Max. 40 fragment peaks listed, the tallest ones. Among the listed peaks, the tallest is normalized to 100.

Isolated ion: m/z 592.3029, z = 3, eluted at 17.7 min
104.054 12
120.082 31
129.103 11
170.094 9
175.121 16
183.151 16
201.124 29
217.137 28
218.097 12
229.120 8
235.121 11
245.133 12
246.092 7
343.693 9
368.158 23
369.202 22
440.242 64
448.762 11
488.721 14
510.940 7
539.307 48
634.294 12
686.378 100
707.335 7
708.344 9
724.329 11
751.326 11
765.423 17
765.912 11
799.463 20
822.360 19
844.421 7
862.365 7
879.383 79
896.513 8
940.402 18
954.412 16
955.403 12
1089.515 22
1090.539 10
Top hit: NMPHEAAAGPIFVAGHR (confidence 99%)
Chemical formula: C78H119N25O21S | Source protein: GDP-L-fucose synthase (fcl, A0A4P6HH43)
Peak assignments: 175.121 = y1+, 369.202 = y3+, 440.242 = y4+, 539.307 = y5+, 686.378 = y6+, 343.693 = y6++, 799.463 = y7+, 896.513 = y8+, 448.762 = y8++, 246.092 = b2+, 751.326 = b7+, 822.360 = b8+, 879.383 = b9+, 488.721 = b10++, 1089.515 = b11+, 862.365 = b9-NH3+, 218.097 = a2+, 235.121 = PH internal, 104.054 = imm. M, 120.082 = imm. F

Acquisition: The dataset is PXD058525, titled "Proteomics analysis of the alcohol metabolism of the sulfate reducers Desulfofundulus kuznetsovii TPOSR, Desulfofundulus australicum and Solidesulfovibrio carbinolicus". Sample details: material: cells; genotype: wild type; treatment: electron donor: ethanol; dose: 20 mM; medium: sulfate basal medium with cobalt and vitamin B12; time: mid-exponential phase. For digestion, trypsin was used. The measurements used Orbitrap Exploris 480 as the mass spectrometer and HCD for fragmentation.